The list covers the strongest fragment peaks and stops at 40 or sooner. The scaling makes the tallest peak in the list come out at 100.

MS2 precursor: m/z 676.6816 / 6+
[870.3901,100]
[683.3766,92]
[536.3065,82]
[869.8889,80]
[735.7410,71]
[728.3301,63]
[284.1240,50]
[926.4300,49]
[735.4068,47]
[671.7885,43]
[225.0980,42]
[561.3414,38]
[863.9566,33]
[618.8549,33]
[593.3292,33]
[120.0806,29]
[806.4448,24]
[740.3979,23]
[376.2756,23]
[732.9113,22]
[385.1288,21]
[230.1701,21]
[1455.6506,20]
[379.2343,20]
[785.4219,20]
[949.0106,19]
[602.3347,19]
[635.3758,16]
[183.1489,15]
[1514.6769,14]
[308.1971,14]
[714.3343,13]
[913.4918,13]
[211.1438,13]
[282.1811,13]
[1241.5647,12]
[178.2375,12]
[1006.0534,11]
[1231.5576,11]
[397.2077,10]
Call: SHC(+57.02)ISEVERDELPADLPPLAVDFVEDK(+229.16)EVC(+57.02)K(+229.16) [near certain]
Mass error: +0.6 ppm
Explained intensity: 91%
Cleavages seen: 17 of 30
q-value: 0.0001
Protein match: Albumin (ALB, P49064)
Residues: 311-341
Taxon: Felis catus
Precursor neutral mass: 4054.046 Da
Stretches of unproven order: S1-H2, I4-E11, P13-D15, P17-L19, K27-E28
Peak assignments: 120.08 (imm. F), 183.15 (int LP-CO), 211.14 (int LP), 225.10 (b2), 230.17 (whole tag), 282.18 (int LPA), 284.12 (b5-H2O^2+), 308.20 (int LPP), 376.28 (y1), 379.23 (int PPLA), 385.13 (b3), 397.21 (int LPAD), 536.31 (y2), 561.34 (y5^2+), 593.33 (int PPLAVD), 602.33 (int EDK(+229.16)), 618.85 (y6^2+), 635.38 (y3), 671.79 (b11^2+), 683.38 (y7^2+), 728.33 (b12^2+), 732.91 (y8^2+), 735.41 (y15^3+), 735.74 (y15^3+ M+1), 806.44 (y9^2+), 863.96 (y10^2+), 869.89 (b15^2+), 870.39 (b15^2+ M+1), 913.49 (y11^2+), 926.43 (b16^2+), 949.01 (y12^2+), 1455.65 (b12)

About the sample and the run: Origin (species): Felis catus. Conditions of this sample: material: kidney medulla. Digestion protease: trypsin. The experiment used Orbitrap Fusion Lumos as its mass spectrometer.